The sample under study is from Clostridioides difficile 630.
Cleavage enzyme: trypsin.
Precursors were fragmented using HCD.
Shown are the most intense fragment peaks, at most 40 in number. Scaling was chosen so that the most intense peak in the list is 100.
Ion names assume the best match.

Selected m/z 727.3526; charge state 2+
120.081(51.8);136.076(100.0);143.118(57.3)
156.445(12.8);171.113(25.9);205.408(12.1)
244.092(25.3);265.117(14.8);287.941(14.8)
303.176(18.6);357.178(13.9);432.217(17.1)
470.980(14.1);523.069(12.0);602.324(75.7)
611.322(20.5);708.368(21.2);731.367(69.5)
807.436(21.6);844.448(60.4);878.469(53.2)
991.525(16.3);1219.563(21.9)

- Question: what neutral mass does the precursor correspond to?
  Computed: 1452.691 Da. Method: (m/z − 1.00728) × 2.

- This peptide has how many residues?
  12 residues long.

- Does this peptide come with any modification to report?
  Modified: yes (oxidation on M5).

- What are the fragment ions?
  303.176 y2 +QR | 432.217 y3 +E | 602.324 y5 +GL | 731.367 y6 +E | 844.448 y7 +L | 171.113 b2 +AV | 357.178 y6-18^2 | 143.118 a2 | 136.076 imm Y

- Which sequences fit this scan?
  AVYEM(+15.99)LEGLEQR (0.99)